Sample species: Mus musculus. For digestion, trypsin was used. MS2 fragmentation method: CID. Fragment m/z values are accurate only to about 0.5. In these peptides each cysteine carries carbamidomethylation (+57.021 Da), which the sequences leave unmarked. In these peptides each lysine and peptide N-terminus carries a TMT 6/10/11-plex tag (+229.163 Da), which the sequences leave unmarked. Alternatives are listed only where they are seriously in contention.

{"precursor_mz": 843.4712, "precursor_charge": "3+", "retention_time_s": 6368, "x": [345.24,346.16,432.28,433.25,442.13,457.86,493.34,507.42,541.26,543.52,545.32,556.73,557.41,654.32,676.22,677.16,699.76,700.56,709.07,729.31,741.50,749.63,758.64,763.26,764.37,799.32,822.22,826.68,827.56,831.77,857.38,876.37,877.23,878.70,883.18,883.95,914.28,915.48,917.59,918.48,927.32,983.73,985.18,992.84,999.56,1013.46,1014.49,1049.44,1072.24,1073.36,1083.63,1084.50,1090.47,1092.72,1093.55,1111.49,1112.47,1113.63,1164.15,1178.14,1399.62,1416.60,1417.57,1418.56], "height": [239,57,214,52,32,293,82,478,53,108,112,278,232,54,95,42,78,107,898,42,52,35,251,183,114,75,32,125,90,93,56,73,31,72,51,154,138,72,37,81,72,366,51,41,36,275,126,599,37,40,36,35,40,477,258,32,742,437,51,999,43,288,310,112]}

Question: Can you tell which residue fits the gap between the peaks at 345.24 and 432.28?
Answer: The distance between the peaks is 87.04, which fits the residue mass of serine (S), 87.03.

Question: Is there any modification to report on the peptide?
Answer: None.

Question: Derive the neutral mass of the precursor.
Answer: Result 2527.392 Da; calc: (m/z − 1.00728) × 3.

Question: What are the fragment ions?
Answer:
- y3+ +GIR, 345.24
- y4+ +S, 432.28
- y5+ +L, 545.32
- y6+ +M, 676.22
- y7+ +S, 763.26
- y8+ +L, 876.37
- y10+ +DV, 1090.47
- y13+ +PTQ, 1416.60
- y13++, 709.07
- y14++ +V, 758.64
- b5+, 729.31
- b6+ +Q, 857.38
- b7+ +G, 914.28
- b7++, 457.86
- b8+ +V, 1013.46
- b8++, 507.42
- b9+ +V, 1112.47
- b9++, 556.73
- b14++, 826.68
- b15++ +L, 883.95
- b18++ +SML, 1049.44
- b19++ +S, 1092.72
- b21++ +GI, 1178.14
- y10-NH3+, 1073.36
- y13-NH3+, 1399.62
- y13-H2O++, 699.76
- b17-H2O++, 983.73
- b19-H2O++, 1083.63
- y4+ iso1, 433.25
- y6+ iso1, 677.16
- y7+ iso1, 764.37
- y8+ iso1, 877.23
- b8+ iso1, 1014.49
- b9+ iso1, 1113.63
- y13+ iso1, 1417.57

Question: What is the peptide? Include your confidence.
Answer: TLVGEQGVVPTQDVLSMLSGIR
Confidence: near certain

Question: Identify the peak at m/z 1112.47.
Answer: The peak at m/z 1112.47 comes from b9+, that is, the first 9 residues (TLVGEQGVV), charge 1+.

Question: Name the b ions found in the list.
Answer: b5, b6, b7, b8, b9, b14, b15, b18, b19 and b21.

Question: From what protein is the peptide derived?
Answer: Podocalyxin-like protein 2 (Podxl2, Q8CAE9), residues 448 to 469.

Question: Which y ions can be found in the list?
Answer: y3, y4, y5, y6, y7, y8, y10, y13 and y14.